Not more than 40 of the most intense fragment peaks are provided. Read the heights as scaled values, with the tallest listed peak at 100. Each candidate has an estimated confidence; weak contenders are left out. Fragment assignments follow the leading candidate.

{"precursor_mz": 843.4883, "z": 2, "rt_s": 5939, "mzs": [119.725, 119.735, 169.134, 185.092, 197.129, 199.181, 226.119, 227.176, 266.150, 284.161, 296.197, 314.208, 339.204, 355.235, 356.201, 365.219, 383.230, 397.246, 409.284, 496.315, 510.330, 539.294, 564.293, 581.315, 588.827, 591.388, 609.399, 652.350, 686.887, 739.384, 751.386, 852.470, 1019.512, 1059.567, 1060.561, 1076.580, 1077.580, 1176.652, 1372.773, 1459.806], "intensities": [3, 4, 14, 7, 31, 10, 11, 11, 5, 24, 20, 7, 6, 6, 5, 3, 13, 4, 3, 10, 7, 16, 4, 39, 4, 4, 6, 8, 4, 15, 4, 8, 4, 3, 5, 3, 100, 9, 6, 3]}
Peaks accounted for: 169.134 is int PV-CO, 185.092 is int SP, 197.129 is int PV, 199.181 is a2, 226.119 is int PQ, 227.176 is b2, 266.150 is int SPV-H2O, 284.161 is int SPV, 296.197 is b3-H2O, 314.208 is b3, 339.204 is int PQI, 356.201 is y3, 383.230 is int SPVV, 397.246 is int LSPV, 510.330 is b5, 539.294 is y10++, 564.293 is y5-NH3, 581.315 is y5, 588.827 is y11++, 591.388 is b6-H2O, 609.399 is b6, 652.350 is y6, 686.887 is y13++, 739.384 is y7, 852.470 is y8, 1059.567 is y10-H2O, 1060.561 is y10-NH3, 1077.580 is y10, 1176.652 is y11, 1372.773 is y13, 1459.806 is y14
Peptide: LLSPVVPQISAPQSNK(+8) [0.99]
PTMs: a heavy SILAC label on K16 | Molecular formula: C69[13C]6H128N18[15N]2O23 | Matched intensity: 91% | Bond coverage: 9 of 15 | Measured neutral mass: 1684.962 Da | Residues whose order the peaks leave open: P4-V5, P7-Q8, P12-Q13, S14-K16

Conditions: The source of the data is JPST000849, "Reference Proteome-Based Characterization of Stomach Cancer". Species: Homo sapiens. Sample conditions: strain: MKN-74; material: cells; health: stomach cancer; fraction: fraction 7. Proteins were cut into peptides with trypsin. Instrument and fragmentation method: Q Exactive, HCD.